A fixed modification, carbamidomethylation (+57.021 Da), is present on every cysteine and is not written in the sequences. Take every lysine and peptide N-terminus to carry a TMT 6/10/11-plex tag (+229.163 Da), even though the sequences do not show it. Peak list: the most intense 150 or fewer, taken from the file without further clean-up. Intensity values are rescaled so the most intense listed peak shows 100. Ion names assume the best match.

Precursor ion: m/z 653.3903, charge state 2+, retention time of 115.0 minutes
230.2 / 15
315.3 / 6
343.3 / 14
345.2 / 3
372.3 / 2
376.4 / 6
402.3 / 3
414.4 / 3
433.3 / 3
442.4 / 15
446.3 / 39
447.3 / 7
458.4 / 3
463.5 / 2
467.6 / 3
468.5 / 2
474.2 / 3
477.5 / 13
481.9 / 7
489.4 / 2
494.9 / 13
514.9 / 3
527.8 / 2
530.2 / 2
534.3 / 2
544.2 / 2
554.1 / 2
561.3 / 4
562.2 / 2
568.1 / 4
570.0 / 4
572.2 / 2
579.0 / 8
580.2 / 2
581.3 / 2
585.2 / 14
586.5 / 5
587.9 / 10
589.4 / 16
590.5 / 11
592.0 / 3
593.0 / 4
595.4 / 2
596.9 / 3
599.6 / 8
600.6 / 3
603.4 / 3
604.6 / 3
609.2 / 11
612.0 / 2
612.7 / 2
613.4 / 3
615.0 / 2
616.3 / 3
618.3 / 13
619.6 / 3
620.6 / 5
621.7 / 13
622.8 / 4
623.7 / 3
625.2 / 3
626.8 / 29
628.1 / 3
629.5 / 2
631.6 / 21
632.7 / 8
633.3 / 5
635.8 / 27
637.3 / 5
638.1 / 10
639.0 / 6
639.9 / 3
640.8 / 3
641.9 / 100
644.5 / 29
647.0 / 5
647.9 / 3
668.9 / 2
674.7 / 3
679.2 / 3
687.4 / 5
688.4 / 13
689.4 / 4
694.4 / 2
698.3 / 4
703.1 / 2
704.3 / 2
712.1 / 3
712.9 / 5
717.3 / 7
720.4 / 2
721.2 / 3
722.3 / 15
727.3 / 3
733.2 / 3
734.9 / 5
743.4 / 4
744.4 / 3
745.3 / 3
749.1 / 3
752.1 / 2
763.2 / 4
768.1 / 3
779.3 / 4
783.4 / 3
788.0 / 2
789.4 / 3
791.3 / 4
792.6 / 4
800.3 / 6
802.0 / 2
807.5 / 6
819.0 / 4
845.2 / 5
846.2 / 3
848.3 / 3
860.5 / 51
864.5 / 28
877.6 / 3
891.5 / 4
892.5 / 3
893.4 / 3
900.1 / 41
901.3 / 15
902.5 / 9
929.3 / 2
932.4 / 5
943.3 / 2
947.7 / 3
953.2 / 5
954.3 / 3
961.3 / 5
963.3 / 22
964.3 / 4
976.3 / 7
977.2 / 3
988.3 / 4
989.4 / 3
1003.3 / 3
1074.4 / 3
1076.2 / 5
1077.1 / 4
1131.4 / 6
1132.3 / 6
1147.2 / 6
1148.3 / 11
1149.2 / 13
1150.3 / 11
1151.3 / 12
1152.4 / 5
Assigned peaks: 343.3 -> b1, 345.2 -> y3, 442.4 -> b2, 446.3 -> y4, 447.3 -> y4 13C, 561.3 -> y5, 589.4 -> b3, 618.3 -> y6, 644.5 -> prec-H2O++, 688.4 -> b4, 689.4 -> b4 13C, 860.5 -> b6, 864.5 -> y8
Top hit: LVFVGDTLGR
Probability correct: 0.99
Modified residues: only the fixed ones
Chemical formula: C57[13C]4H101N14[15N]O16
Calculated monoisotopic mass: 1304.7655 Da
Error: +0.4 ppm
Explained intensity: 22%
Cleavages seen: 7 of 9
Protein: Embryonal Fyn-associated substrate (EFS, O43281)
Position in protein: 484-493
Protein's organism: Homo sapiens
Observed mass: 1304.766 Da
Order not shown by the fragments: L8-R10

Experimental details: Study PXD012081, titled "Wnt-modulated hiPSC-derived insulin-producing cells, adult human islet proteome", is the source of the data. The sample analysed here came from Homo sapiens. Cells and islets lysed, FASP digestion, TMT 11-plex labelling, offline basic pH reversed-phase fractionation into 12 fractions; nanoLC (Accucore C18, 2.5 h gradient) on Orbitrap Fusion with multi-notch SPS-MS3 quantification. The proteins were cleaved with trypsin. MS/MS on Orbitrap Fusion, fragmentation by CID. Fragments were measured at unit resolution, so match them within 0.5 m/z.